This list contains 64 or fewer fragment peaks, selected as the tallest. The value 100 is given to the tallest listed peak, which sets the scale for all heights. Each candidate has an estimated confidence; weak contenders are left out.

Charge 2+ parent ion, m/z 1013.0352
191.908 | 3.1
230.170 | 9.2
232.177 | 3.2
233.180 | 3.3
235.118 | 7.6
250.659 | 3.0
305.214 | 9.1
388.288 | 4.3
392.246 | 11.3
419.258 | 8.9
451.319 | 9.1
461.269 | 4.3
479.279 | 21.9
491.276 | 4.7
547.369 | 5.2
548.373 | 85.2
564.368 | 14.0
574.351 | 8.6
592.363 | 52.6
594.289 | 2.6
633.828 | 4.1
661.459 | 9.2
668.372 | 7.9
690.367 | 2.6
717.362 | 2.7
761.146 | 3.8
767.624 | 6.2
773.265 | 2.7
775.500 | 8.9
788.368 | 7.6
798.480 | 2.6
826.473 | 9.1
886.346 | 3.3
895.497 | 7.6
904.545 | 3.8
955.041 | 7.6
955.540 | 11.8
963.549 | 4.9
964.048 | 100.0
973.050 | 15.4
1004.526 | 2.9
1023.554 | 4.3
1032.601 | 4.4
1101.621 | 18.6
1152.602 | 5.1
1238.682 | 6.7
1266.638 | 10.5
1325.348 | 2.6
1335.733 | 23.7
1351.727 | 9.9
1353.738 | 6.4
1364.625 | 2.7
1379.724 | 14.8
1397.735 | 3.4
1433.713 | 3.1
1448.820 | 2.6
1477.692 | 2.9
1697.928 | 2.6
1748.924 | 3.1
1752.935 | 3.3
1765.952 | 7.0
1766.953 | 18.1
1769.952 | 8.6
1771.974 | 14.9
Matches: {"(+304.21)-SSLPHS(+79.97)QENLPK(+304.21)": 0.99}
PTMs: a TMTpro tag on the N-terminus, phosphorylation on S6 and a TMTpro tag on K12 | Chemical formula: C73[13C]14H144N19[15N]4O29P | Calculated mass: 2024.0589 Da | Cleavages seen: 10 of 11 | Source protein: Interferon regulatory factor 3 (Irf3, P70671) | Residues: 130-141 | Protein's organism: Mus musculus | Precursor neutral mass: 2024.056 Da | Order not fixed by the main ion series: P4-H5
Assigned peaks:
| m/z | ion |
|---|---|
| 235.12 | internal PH |
| 305.21 | tag ion |
| 392.25 | b1 |
| 451.32 | y1 |
| 461.27 | b2-H2O |
| 479.28 | b2 |
| 548.37 | y2 |
| 564.37 | a3 |
| 574.35 | b3-H2O |
| 592.36 | b3 |
| 633.83 | b9-H3PO4++ |
| 661.46 | y3 |
| 668.37 | y9-H3PO4++ |
| 690.37 | b10-H3PO4++ |
| 717.36 | y9++ |
| 773.27 | internal PHS(+79.97)QEN |
| 775.50 | y4 |
| 798.48 | a5 |
| 826.47 | b5 |
| 895.50 | b6-H3PO4 |
| 904.55 | y5 |
| 964.05 | precursor-H3PO4++ |
| 1004.53 | precursor-NH3++ |
| 1023.55 | b7-H3PO4 |
| 1032.60 | y6 |
| 1101.62 | y7-H3PO4 |
| 1152.60 | b8-H3PO4 |
| 1238.68 | y8-H3PO4 |
| 1266.64 | b9-H3PO4 |
| 1335.73 | y9-H3PO4 |
| 1364.63 | b9 |
| 1379.72 | b10-H3PO4 |
| 1433.71 | y9 |
| 1448.82 | y10-H3PO4 |
| 1477.69 | b10 |

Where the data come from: The sample material stems from Mus musculus. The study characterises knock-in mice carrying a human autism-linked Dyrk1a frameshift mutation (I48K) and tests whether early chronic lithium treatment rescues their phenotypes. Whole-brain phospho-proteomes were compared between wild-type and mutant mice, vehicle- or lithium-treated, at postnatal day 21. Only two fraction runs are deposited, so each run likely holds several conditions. Recorded for this sample: material: whole brain; time: postnatal day 21; extract: phosphopeptide immunoaffinity enrichment. Proteolytic enzyme: trypsin. Setup: Orbitrap Fusion, HCD.